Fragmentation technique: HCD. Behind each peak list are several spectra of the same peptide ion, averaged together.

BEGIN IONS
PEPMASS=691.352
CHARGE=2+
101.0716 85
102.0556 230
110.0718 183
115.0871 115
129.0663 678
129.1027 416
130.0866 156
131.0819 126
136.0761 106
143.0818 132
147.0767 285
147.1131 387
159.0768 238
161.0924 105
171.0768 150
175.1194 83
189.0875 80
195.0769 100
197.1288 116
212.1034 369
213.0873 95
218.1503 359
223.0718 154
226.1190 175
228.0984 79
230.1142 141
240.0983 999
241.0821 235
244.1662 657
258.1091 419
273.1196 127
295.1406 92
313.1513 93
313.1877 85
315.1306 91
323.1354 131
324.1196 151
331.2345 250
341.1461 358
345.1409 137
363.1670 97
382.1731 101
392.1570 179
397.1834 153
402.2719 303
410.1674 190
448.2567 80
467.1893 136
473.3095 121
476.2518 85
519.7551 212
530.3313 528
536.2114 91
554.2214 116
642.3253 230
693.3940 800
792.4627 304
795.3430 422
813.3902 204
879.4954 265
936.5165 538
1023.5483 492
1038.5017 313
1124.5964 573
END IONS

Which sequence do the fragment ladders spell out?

Given a precursor m/z of 691.352 and a charge of 2+, the neutral mass equals 1380.689 Da.

Here is the y series, read from the C-terminus and starting from water plus a proton (19.018):
y1 147.1131: +128.0953 = K
y2 218.1503: +71.0372 = A
y3 331.2345: +113.0842 = L/I
y4 402.2719: +71.0374 = A
y5 473.3095: +71.0376 = A
y6 530.3313: +57.0218 = G
y7 693.3940: +163.0627 = Y
y8 792.4627: +99.0687 = V
y9 879.4954: +87.0327 = S
y10 936.5165: +57.0211 = G
y11 1023.5483: +87.0318 = S
y12 1124.5964: +101.0481 = T
Difference between MH+ and the last y ion: 257.10 = possibly A + W, or E + Q (order not shown)

The steps fix [gap 257.10]TSGSVYGAALAK, where a mass stands for residues that they leave open. L is written for L/I.

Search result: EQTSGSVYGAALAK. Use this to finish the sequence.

- EQ: calculated 257.101, observed 257.10
Calculated mass 1380.689 Da; observed 1380.689 Da.

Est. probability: 0.99
Fragment ions:
- 240.0983: b2-H2O
- 693.3940: y7
- 129.0663: GA internal
- 1124.5964: y12
- 936.5165: y10
- 530.3313: y6
- 1023.5483: y11
- 258.1091: b2
- 129.1027: y1-H2O
- 147.1131: y1
- 218.1503: y2
- 341.1461: b3-H2O
- 792.4627: y8
- 402.2719: y4
- 879.4954: y9
- 331.2345: y3
- 241.0821: b2-NH3
- 102.0556: a1
- 130.0866: y1-NH3
- 171.0768: TS-H2O internal
- 230.1142: a2
- 143.0818: AA internal
- 473.3095: y5
- 115.0871: AA-CO internal
- 136.0761: immonium Y
- 161.0924: TS-CO internal
- 363.1670: YGAA internal
- 101.0716: immonium Q
- 313.1877: GAAL internal
- 189.0875: TS internal